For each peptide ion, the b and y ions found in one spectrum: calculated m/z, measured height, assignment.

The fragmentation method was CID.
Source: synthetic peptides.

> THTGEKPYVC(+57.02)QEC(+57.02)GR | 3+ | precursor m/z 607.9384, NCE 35
239.114  26 (b2)
261.110  1 (y4²⁺)
340.162  4 (b3)
392.171  4 (y3)
405.155  3 (y6²⁺)
454.689  1 (y7²⁺)
507.256  3 (b9²⁺)
521.214  4 (y4)
526.226  1 (b5)
584.747  6 (y9²⁺)
587.271  13 (b10²⁺)
648.795  3 (y10²⁺)
649.272  10 (y5)
651.301  1 (b11²⁺)
654.321  1 (b6)
713.316  1 (y11²⁺)
715.822  1 (b12²⁺)
741.827  54 (y12²⁺)
792.351  100 (y13²⁺)
809.303  10 (y6)
908.371  3 (y7)
1168.487  6 (y9)

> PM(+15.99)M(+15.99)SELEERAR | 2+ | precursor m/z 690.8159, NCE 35
245.095  10 (b2)
246.156  14 (y2)
330.675  2 (y5²⁺)
387.217  3 (y6²⁺)
392.131  11 (b3)
402.257  66 (y3)
451.738  1 (y7²⁺)
479.163  6 (b4)
495.254  8 (y8²⁺)
531.300  100 (y4)
568.242  9 (b9²⁺)
568.772  22 (y9²⁺)
603.760  5 (b10²⁺)
608.205  27 (b5)
642.290  30 (y10²⁺)
721.290  9 (b6)
773.426  54 (y6)
850.332  31 (b7)
902.469  6 (y7)
979.375  25 (b8)
989.501  7 (y8)
1135.476  4 (b9)
1136.536  1 (y9)
1206.513  57 (b10)

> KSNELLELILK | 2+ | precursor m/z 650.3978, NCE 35
216.134  4 (b2)
260.197  21 (y2)
373.281  9 (y3)
407.719  2 (b7²⁺)
459.220  2 (b4)
464.261  6 (b8²⁺)
486.365  31 (y4)
520.803  5 (b9²⁺)
572.304  7 (b5)
577.345  1 (b10²⁺)
615.408  22 (y5)
685.388  11 (b6)
728.492  27 (y6)
814.430  31 (b7)
841.576  29 (y7)
927.515  36 (b8)
970.618  11 (y8)
1040.599  64 (b9)
1084.661  29 (y9)
1153.683  44 (b10)
1171.693  100 (y10)

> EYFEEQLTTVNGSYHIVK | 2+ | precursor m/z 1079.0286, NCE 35
359.265  2 (y3)
440.182  2 (b3)
496.324  6 (y4)
569.224  5 (b4)
659.388  6 (y5)
698.267  4 (b5)
730.399  2 (y13²⁺)
746.420  7 (y6)
794.920  4 (y14²⁺)
803.441  27 (y7)
826.325  9 (b6)
859.441  7 (y15²⁺)
899.900  4 (b15²⁺)
917.484  100 (y8)
932.976  11 (y16²⁺)
939.409  22 (b7)
956.442  3 (b16²⁺)
1005.976  6 (b17²⁺)
1014.507  4 (y17²⁺)
1016.552  38 (y9)
1040.457  13 (b8)
1117.600  60 (y10)
1141.505  3 (b9)
1218.648  94 (y11)
1240.573  6 (b10)
1331.732  39 (y12)
1354.616  2 (b11)
1411.638  2 (b12)
1459.790  19 (y13)
1588.833  13 (y14)
1717.875  4 (y15)
1798.792  7 (b15)
1911.876  12 (b16)